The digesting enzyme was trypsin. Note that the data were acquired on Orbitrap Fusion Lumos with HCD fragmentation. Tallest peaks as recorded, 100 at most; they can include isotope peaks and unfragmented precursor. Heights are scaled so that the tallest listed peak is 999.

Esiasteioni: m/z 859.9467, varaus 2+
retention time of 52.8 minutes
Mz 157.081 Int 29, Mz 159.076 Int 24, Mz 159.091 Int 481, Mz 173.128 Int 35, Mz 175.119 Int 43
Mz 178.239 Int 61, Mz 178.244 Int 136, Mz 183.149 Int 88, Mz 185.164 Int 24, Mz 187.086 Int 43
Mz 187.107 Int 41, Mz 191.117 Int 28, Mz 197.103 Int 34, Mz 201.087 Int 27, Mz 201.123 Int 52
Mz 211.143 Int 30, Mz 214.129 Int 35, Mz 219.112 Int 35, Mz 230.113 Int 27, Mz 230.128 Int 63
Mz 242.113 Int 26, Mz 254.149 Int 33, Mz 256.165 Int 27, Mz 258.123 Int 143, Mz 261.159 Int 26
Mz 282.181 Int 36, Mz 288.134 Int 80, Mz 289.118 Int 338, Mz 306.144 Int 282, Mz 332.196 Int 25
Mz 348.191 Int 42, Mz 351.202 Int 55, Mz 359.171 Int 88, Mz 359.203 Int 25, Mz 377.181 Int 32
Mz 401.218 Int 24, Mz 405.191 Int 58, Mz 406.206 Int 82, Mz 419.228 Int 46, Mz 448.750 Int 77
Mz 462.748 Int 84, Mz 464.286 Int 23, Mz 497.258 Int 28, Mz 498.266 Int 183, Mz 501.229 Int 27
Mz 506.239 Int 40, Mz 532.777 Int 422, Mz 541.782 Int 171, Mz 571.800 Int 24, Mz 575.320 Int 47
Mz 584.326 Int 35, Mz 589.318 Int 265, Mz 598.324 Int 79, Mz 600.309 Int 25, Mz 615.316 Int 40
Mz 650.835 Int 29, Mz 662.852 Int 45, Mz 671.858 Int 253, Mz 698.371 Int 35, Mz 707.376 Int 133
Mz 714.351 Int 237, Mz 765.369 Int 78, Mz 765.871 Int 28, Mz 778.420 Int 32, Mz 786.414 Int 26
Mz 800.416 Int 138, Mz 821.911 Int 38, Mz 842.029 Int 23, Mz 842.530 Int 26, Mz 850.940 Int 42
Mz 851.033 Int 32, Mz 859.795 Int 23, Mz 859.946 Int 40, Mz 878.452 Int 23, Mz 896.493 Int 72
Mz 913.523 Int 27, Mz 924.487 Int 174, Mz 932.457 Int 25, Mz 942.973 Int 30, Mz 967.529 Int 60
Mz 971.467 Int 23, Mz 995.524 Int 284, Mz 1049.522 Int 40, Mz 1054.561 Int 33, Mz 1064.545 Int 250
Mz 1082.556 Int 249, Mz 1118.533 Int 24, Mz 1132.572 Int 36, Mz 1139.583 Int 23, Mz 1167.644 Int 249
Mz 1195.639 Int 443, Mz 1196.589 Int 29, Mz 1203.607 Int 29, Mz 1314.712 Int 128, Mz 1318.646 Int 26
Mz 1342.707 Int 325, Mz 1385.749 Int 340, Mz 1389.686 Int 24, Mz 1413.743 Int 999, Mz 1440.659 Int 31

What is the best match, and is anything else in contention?
#1 GRPTSTNPIASIFAWT, 0.99

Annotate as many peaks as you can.
mz,ion
159.08,internal AS
159.09,W immonium
173.13,internal SI-28
183.15,internal PI-28
191.12,internal FA-28
197.10,b2-17
201.12,internal SI
211.14,internal PI
214.13,b2
219.11,internal FA
230.13,internal AW-28
258.12,internal AW
261.16,internal IF
282.18,internal PIA
288.13,y2-18
306.14,y2
332.20,internal IFA
348.19,internal SIF
359.17,y3-18
377.18,y3
405.19,internal FAW
406.21,b8(2+)
419.23,internal ASIF
462.75,b9(2+)
498.27,b10(2+)
501.23,internal PTSTN
506.24,y4-18
532.78,b11-18(2+)
541.78,b11(2+)
589.32,b12-18(2+)
598.32,b12(2+)
600.31,b6
662.85,b13-18(2+)
671.86,b13(2+)
698.37,b14-18(2+)
707.38,b14(2+)
714.35,b7
800.42,b15(2+)
850.94,precursor-18(2+)
859.95,precursor(2+)
896.49,a9
924.49,b9
967.53,a10
995.52,b10
1054.56,a11
1064.55,b11-18
1082.56,b11
1167.64,a12
1195.64,b12
1203.61,y11-17
1314.71,a13
1342.71,b13
1385.75,a14
1413.74,b14

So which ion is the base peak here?
m/z 1413.743 is due to b14, that is, the first 14 residues (GRPTSTNPIASIFA), charge 1+.

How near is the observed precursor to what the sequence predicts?
The computed m/z is 859.9467; the error is therefore 0.0 ppm.

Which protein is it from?
Isocitrate dehydrogenase [NADP], mitochondrial (IDH2, P48735), residues 361 to 376.